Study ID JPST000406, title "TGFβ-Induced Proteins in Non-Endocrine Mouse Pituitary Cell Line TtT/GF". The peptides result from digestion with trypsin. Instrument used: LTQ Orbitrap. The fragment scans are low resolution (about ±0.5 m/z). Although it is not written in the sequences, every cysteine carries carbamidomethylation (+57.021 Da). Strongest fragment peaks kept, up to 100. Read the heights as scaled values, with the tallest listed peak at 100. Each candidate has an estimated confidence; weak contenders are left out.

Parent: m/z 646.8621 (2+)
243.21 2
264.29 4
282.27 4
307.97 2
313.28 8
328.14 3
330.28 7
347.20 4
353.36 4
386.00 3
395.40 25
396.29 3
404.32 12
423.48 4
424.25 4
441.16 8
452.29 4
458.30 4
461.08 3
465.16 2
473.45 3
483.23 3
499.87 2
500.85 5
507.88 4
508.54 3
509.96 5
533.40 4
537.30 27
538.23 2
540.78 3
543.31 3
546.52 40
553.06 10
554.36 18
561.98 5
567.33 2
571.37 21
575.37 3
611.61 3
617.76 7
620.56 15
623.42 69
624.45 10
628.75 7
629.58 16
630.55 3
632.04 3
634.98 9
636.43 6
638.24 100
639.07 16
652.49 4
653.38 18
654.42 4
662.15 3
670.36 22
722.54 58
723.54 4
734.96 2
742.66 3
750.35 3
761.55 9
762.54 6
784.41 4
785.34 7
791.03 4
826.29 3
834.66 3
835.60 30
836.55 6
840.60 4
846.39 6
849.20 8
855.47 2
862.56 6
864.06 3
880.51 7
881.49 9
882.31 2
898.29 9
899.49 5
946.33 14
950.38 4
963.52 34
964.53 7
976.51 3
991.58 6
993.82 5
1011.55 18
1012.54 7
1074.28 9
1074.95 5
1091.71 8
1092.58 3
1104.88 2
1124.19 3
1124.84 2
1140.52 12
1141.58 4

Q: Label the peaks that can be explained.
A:
y2 282.27
b3-NH3 313.28
b3 330.28
y3 395.40
y3 isotope 396.29
b4-NH3 441.16
b4 458.30
y9-H2O++ 537.30
y9++ 546.52
b5-NH3 554.36
b5 571.37
y5 623.42
y5 isotope 624.45
precursor-H2O++ 638.24
b6-NH3 653.38
b6-NH3 isotope 654.42
b6 670.36
y6 722.54
y6 isotope 723.54
b7 785.34
y7 835.60
y7 isotope 836.55
b8-H2O 880.51
b8-NH3 881.49
b8-NH3 isotope 882.31
b8 898.29
b8 isotope 899.49
y8 963.52
y8 isotope 964.53
b9 1011.55
b9 isotope 1012.54
y9 1091.71
y9 isotope 1092.58
b10 1140.52
b10 isotope 1141.58

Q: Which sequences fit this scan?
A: SNQQLVDIIEK(+6)
Probability correct: 99%
Next best: none close

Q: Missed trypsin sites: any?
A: The peptide contains none.

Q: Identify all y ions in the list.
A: y2, y3, y5, y6, y7, y8 and y9.